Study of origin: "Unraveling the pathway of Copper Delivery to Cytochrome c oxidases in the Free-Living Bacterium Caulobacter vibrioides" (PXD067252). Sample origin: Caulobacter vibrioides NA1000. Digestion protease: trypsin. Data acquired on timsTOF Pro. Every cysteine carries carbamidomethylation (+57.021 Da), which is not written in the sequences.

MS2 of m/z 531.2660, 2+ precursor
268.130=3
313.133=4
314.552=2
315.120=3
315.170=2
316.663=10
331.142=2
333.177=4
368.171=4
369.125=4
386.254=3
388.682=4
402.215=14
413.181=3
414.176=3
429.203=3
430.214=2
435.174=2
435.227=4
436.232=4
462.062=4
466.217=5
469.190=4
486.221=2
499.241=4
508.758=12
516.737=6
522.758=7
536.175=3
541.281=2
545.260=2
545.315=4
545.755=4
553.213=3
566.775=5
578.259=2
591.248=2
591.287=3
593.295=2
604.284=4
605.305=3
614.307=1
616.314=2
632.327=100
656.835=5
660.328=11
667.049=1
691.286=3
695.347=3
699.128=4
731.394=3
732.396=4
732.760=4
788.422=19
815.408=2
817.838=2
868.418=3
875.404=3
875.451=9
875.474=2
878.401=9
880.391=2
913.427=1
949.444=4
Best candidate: WSGVPTTEGK
Estimated probability: 0.99
PTMs: none
Molecular formula: C47H72N12O16
Precursor error: -1.4 ppm
Intensity explained: 50%
Bonds covered: 5 of 9
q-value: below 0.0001
Peak identities: 313.133 [b3-H2O], 315.170 [y3-H2O], 316.663 [y6(2+)], 331.142 [b3], 333.177 [y3], 402.215 [a4], 429.203 [internal PTTE], 430.214 [b4], 486.221 [internal PTTEG], 522.758 [prec-NH3(2+)], 614.307 [y6-H2O], 632.327 [y6], 731.394 [y7], 788.422 [y8], 875.451 [y9]